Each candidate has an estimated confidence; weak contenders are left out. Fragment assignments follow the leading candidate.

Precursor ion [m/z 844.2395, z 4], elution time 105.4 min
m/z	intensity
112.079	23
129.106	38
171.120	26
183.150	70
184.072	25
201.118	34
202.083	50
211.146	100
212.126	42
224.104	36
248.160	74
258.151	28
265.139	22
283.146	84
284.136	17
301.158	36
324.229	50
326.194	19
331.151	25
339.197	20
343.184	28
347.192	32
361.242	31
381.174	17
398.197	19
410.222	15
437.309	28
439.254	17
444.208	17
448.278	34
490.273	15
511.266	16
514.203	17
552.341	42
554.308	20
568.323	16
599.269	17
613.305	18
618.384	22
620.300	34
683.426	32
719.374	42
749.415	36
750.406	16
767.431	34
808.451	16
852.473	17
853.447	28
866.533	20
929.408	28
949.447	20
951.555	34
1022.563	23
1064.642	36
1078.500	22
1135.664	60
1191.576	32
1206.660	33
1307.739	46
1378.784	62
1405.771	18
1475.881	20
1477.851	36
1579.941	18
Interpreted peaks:
184.072,b2-H2O
202.083,b2
248.160,y2
283.146,b3-H2O
324.229,internal-PLI
361.242,y3
381.174,b4-NH3
398.197,b4
437.309,internal-PLII
444.208,internal-IDNT
448.278,y4
552.341,internal-PLIID
618.384,y6
852.473,b8
1378.784,b27 2+
1405.771,b14-H2O
Plausible peptides:
- NSVPLIIDNTIATAALVRPLELGADVVVASLTK (confidence 60%)
Measured neutral mass: 3372.929 Da

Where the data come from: Organism: Corynebacterium glutamicum ATCC 13032. Experimental condition: strain: ATCC 13032; genotype: wild type; material: cells; medium: glucose minimal medium; time: late exponential phase; treatment: regular iron; dose: 36 µM iron. The proteins had been digested by trypsin. Acquired on TripleTOF 6600.